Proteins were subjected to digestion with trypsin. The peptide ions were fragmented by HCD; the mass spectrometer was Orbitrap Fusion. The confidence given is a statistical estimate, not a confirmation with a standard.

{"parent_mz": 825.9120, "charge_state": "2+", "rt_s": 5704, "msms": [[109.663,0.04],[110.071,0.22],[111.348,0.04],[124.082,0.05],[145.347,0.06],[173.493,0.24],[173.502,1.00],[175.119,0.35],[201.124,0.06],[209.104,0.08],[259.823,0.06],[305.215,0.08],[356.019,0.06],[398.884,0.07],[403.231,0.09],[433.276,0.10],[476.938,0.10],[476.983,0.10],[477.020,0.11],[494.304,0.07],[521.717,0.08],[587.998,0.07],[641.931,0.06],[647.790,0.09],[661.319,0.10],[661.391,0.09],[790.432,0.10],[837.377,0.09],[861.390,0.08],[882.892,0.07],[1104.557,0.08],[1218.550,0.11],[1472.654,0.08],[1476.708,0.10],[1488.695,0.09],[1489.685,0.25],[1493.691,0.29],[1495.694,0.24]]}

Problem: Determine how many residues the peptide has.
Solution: Its length is 11 residues.

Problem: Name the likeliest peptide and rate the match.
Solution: [TMTpro]-QVEEAEEEIDR (99%)

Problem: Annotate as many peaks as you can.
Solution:
mz,ion
175.119,y1
305.215,whole tag
403.231,y3
433.276,b1
661.319,y5
661.391,b3
790.432,b4
861.390,y7
1218.550,y10
1476.708,b10

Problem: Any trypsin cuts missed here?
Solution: None present.

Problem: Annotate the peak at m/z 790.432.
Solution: You are looking at b4 at m/z 790.432, which corresponds to the first 4 residues (QVEE), charge 1+.

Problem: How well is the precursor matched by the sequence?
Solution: Calc. m/z 825.9107, error +1.5 ppm.